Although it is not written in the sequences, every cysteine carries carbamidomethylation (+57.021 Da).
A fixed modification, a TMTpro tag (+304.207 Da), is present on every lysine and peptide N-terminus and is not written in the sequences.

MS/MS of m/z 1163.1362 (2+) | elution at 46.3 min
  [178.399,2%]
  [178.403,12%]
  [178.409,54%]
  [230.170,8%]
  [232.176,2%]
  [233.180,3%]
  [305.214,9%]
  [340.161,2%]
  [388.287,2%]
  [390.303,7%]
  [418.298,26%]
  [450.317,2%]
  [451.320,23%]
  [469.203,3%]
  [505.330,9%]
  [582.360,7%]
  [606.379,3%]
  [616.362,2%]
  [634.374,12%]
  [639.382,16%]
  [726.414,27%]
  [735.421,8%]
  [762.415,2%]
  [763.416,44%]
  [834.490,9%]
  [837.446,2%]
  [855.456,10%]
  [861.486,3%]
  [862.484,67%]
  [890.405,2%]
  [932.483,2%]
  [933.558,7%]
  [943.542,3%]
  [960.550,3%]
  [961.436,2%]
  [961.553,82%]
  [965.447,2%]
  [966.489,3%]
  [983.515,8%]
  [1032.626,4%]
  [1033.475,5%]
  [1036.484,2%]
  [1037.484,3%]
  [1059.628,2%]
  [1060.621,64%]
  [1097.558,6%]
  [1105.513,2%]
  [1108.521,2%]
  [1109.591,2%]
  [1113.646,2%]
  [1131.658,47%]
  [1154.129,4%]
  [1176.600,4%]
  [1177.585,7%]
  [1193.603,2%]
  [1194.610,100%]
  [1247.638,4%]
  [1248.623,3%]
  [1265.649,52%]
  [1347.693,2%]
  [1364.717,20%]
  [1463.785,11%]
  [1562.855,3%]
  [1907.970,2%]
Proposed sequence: LSEEVVVAPNQESGMK, probability 99%
Precursor error: +1.5 ppm | Protein's organism: Homo sapiens | Stretches of unproven order: none
Fragment assignments: 305.21 (intact tag) | 340.16 (internal-PNQ) | 390.30 (a1+) | 418.30 (b1+) | 451.32 (y1+) | 469.20 (internal-PNQE) | 505.33 (b2+) | 582.36 (y2+) | 606.38 (a3+) | 616.36 (b3-H2O+) | 634.37 (b3+) | 639.38 (y3+) | 726.41 (y4+) | 735.42 (a4+) | 763.42 (b4+) | 834.49 (a5+) | 837.45 (y5-H2O+) | 855.46 (y5+) | 862.48 (b5+) | 933.56 (a6+) | 943.54 (b6-H2O+) | 961.55 (b6+) | 966.49 (y6-NH3+) | 983.52 (y6+) | 1032.63 (a7+) | 1060.62 (b7+) | 1097.56 (y7+) | 1113.65 (b8-H2O+) | 1131.66 (b8+) | 1154.13 (precursor-H2O++) | 1176.60 (y8-H2O+) | 1177.59 (y8-NH3+) | 1194.61 (y8+) | 1247.64 (y9-H2O+) | 1248.62 (y9-NH3+) | 1265.65 (y9+) | 1347.69 (y10-NH3+) | 1364.72 (y10+) | 1463.79 (y11+) | 1562.86 (y12+) | 1907.97 (y15+)

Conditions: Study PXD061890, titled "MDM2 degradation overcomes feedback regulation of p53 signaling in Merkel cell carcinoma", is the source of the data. Taxon: Homo sapiens. The study tests whether degrading MDM2 (KTX-049, KT-253) activates p53 more potently than inhibiting it (DS-3032) in Merkel cell carcinoma. In this dataset, virus-positive MCC cell lines MKL-1 and WaGa were treated in triplicate with DMSO, KTX-049 or DS-3032 for 1 or 24 h. Their proteomes were profiled by TMT multiplexing, with each run being one fraction of a cell-line plex. The proteins underwent trypsin digestion. MS instrument: Orbitrap Fusion Lumos | fragmentation: HCD.